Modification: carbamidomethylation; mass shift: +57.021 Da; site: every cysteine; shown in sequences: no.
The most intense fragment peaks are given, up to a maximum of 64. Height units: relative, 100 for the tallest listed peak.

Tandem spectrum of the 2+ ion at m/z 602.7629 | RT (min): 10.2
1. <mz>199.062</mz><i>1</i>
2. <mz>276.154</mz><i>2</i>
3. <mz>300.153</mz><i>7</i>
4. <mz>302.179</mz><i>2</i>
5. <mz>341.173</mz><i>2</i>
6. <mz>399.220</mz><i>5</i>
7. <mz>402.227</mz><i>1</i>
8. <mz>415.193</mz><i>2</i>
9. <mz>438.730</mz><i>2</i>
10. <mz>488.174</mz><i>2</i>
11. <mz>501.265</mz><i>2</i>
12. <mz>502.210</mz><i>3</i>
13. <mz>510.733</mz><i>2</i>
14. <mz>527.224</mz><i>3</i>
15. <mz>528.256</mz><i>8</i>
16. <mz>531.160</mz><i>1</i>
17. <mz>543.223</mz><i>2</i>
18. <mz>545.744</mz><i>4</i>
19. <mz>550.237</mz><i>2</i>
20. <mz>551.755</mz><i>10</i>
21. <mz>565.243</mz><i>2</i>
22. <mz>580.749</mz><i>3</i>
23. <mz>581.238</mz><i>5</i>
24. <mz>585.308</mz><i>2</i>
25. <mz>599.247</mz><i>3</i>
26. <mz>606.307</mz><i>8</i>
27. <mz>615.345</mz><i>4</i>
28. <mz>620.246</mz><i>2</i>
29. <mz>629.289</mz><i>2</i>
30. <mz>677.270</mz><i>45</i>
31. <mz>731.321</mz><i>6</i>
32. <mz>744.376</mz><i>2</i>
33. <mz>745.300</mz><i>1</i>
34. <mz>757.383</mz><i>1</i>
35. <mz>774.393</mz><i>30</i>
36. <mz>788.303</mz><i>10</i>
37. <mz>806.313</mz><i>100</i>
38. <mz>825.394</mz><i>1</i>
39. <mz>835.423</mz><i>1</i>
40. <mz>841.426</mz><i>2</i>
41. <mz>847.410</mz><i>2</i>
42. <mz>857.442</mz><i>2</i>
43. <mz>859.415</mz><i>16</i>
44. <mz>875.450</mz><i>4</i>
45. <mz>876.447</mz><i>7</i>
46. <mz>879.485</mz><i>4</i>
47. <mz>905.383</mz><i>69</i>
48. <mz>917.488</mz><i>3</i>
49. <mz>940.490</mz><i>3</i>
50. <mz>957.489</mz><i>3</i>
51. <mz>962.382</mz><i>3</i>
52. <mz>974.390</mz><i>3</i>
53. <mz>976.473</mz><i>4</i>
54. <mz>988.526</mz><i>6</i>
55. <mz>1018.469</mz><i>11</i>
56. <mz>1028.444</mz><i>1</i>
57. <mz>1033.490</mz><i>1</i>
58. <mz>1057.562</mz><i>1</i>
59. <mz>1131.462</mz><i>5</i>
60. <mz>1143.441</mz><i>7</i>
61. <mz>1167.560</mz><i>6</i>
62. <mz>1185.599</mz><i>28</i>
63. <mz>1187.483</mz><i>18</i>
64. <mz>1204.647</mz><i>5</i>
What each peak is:
| m/z | ion |
|---|---|
| 276.154 | y2 |
| 620.246 | y5 |
| 677.270 | y6 |
| 806.313 | y7 |
| 905.383 | y8 |
| 1018.469 | y9 |
| 300.153 | b3 |
| 399.220 | b4 |
| 528.256 | b5 |
| 788.303 | y7-18 |
| 565.243 | y10-18^2+ |
Candidate peptides:
- GELVEGNDDEK (prob. 99%)
Modified residues: none
Monoisotopic mass: 1203.5255 Da
Mass error: -11.8 ppm
Bonds covered: 6 of 10
From protein: DNA-directed RNA polymerases I and III subunit RPAC2 (PDIGIT_LOCUS7002, A0A9W4XMI6)
Residues: 19-29
Taxon: Periconia digitata
Measured neutral mass: 1203.511 Da

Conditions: Sample origin: Periconia digitata. The sample: strain: Y3 (CNCM I-4278); material: mycelium. The proteins were cleaved with trypsin. The instrument used was timsTOF Pro.